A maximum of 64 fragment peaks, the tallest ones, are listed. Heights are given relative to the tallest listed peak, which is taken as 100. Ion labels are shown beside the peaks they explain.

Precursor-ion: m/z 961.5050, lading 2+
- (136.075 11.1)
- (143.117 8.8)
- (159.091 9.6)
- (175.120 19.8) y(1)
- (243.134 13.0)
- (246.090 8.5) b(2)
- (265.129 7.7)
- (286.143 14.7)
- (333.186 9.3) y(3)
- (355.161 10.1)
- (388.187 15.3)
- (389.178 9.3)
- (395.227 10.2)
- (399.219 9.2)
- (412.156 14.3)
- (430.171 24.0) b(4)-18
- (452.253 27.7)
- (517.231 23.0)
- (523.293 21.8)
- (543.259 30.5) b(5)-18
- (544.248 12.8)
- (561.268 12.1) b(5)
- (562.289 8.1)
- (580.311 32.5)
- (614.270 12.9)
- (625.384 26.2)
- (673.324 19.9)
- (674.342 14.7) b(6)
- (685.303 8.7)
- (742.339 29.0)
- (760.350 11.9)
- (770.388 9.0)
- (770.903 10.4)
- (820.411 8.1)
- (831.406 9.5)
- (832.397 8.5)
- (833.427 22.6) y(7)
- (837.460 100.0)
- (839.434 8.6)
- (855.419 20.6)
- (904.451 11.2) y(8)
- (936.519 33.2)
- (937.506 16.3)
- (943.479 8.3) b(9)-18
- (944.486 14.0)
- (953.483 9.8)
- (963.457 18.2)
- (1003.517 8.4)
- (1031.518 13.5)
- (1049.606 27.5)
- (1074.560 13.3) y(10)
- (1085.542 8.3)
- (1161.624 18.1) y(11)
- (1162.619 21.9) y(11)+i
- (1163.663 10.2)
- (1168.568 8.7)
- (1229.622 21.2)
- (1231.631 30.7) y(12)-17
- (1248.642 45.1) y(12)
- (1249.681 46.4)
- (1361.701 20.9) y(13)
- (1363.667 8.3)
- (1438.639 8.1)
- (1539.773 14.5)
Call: [+57.0215]-GMTTLLSSLGAQC[+57.0215]VIASR [65%] / GM[+57.0215]TTLLSSLGAQC[+57.0215]VIASR [5%] / other [30%]
Too few site-determining ions to place the modification firmly.

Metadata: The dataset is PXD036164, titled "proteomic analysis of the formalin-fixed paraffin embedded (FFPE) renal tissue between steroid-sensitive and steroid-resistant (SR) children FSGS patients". Sample source (organism): Homo sapiens. The sample: material: kidney biopsy, formalin-fixed paraffin-embedded; clinical group: focal segmental glomerulosclerosis (children). Proteolytic enzyme: trypsin. Precursors were fragmented using HCD; instrument: Q Exactive HF.